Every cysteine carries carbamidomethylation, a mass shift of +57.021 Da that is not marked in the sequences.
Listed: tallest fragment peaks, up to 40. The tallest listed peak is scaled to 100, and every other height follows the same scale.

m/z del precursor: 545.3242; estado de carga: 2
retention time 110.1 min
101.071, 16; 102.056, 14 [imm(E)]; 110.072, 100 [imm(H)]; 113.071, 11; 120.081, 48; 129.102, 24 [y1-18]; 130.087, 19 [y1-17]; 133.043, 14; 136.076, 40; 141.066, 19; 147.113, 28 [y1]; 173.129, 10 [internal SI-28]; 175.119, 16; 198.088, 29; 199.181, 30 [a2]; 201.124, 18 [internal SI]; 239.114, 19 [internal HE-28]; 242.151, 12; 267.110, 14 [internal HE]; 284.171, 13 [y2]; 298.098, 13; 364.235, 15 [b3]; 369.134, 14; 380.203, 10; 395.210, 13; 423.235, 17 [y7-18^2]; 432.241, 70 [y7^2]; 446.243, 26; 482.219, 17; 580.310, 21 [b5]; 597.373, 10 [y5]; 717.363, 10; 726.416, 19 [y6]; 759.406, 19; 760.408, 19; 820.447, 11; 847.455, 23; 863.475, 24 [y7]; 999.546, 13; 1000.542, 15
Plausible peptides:
* LIHESILHK, secure
PTMs: none
Precursor mass error: -0.4 ppm
Explained intensity: 53%
Bond coverage: 6 of 8
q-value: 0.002
Order taken from the database: none

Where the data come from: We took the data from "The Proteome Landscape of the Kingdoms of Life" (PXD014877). Conditions of this sample: organism: Gallus gallus; fraction: high-pH fraction 7. Peptides were produced with trypsin as the protease. Instrument: Q Exactive; fragmentation: HCD.